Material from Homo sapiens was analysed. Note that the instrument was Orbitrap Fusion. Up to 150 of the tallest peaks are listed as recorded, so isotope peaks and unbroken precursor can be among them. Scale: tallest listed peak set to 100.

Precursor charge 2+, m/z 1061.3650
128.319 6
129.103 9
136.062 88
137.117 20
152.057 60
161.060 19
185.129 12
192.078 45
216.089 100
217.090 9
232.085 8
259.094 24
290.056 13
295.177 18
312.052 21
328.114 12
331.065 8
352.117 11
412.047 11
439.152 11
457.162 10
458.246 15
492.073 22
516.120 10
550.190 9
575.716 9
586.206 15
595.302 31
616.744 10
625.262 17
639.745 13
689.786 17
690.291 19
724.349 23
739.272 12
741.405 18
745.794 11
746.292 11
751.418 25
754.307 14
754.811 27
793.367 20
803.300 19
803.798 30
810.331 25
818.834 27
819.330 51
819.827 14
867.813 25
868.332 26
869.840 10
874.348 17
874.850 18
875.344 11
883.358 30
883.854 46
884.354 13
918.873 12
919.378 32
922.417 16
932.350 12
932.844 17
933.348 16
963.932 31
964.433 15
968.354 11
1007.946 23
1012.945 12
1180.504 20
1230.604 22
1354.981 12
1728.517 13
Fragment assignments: 295.177 [b2]; 458.246 [b3]; 595.302 [b4]; 639.745 [b9 2+]; 724.349 [b5]; 793.367 [b6-H3PO4]; 803.300 [b12-H3PO4 2+]; 803.798 [b12-H3PO4 2+ M+1]; 867.813 [b13-H3PO4 2+]; 922.417 [b7-H3PO4]; 932.350 [b14-H3PO4 2+]; 932.844 [b14-H3PO4 2+ M+1]; 933.348 [b14-H3PO4 2+ M+2]; 1180.504 [b9-H3PO4]
Call: R(+10.01)QYHES(+79.97)EEES(+79.97)EEEEAA (confidence 99%)
Mods: a heavy SILAC label on R1, phosphorylation on S6 and phosphorylation on S10; Chemical formula: C72[13C]6H116N18[15N]4O43P2; Share of listed intensity explained: 19%; Bond coverage: 5 of 15; Protein's organism: Homo sapiens; Neutral mass: 2120.715 Da; Residues whose order the peaks leave open: R1-Q2, S6-E9, S10-A16